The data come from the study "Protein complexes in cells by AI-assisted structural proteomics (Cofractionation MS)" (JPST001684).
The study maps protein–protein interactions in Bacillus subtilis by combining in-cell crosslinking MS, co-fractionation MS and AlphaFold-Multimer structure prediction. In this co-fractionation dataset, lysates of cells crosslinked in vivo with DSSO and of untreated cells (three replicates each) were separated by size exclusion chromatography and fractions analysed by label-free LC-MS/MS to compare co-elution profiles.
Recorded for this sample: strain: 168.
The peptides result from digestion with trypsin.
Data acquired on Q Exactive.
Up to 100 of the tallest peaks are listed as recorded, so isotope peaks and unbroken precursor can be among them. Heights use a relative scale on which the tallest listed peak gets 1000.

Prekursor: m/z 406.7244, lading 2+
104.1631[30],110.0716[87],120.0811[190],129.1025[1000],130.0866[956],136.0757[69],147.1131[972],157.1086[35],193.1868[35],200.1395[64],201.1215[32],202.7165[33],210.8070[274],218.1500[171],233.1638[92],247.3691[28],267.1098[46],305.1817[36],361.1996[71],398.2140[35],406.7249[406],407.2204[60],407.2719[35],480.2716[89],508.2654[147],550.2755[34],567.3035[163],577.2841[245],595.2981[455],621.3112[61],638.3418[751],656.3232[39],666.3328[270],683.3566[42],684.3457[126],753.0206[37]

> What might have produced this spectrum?
RFGFSAK
Reliability: secure, 98%

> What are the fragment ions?
immonium F at 120.0811 | y(1)-H2O at 129.1025 | y(1)-NH3 at 130.0866 | y(1) at 147.1131 | y(2)-H2O at 200.1395 | y(2)-NH3 at 201.1215 | y(2) at 218.1500 | y(3) at 305.1817 | b(3) at 361.1996 | p-NH3²⁺ at 398.2140 | p²⁺ at 406.7249 | a(4) at 480.2716 | b(4) at 508.2654 | a(5) at 567.3035 | b(5)-H2O at 577.2841 | b(5) at 595.2981 | a(6) at 638.3418 | b(6) at 666.3328

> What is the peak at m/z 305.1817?
m/z 305.1817 is identified as y(3), representing the last 3 residues (SAK), charge 1+.

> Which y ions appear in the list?
y1, y2 and y3.

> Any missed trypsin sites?
1 missed, following R1.